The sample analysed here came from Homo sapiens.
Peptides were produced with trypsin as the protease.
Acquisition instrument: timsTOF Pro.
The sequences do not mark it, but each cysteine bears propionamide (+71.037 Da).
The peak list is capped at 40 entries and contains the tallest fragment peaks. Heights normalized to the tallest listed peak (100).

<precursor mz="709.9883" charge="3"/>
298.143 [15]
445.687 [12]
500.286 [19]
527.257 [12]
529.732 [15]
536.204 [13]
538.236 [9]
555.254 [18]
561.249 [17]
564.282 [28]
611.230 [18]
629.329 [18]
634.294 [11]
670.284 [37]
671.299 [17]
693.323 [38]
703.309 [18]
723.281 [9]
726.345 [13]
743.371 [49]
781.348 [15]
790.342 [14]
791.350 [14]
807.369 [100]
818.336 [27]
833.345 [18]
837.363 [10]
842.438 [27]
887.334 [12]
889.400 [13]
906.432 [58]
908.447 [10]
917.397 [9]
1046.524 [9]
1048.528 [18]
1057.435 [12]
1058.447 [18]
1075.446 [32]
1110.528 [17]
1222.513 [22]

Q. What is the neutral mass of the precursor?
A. A neutral mass of 2126.943 Da follows from (m/z − 1.00728) × 3.

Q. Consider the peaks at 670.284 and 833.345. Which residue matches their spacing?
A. Observed difference: 163.061. Matching residue: tyrosine (Y). Residue mass: 163.063.

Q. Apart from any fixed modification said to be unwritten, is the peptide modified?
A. Yes. Modification entry: oxidation on M16.

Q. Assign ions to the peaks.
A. 564.282 y4, 693.323 y5 +E, 807.369 y6 +N, 906.432 y7 +V, 527.257 y8²⁺ +F, 1110.528 y9 +G, 298.143 b3 +APE, 555.254 b5 +AW, 670.284 b6 +D, 833.345 b7 +Y, 1075.446 b10 +GQG, 1222.513 b11 +F, 500.286 y4-CH4SO, 629.329 y5-CH4SO, 743.371 y6-CH4SO, 790.342 y6-NH3, 842.438 y7-CH4SO, 889.400 y7-NH3, 1046.524 y9-CH4SO, 1057.435 b10-H2O, 791.350 y6-NH3 iso1

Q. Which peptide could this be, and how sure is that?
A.
- APEAWDYGQGFVNEEM(ox)IR, 99%

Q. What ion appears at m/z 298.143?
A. The peak at m/z 298.143 comes from b3, that is, the first 3 residues (APE), charge 1+.

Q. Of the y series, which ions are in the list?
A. y4, y5, y6, y7, y8 and y9.

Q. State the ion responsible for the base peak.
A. m/z 807.369, ion y6, the last 6 residues (NEEMIR), charge 1+.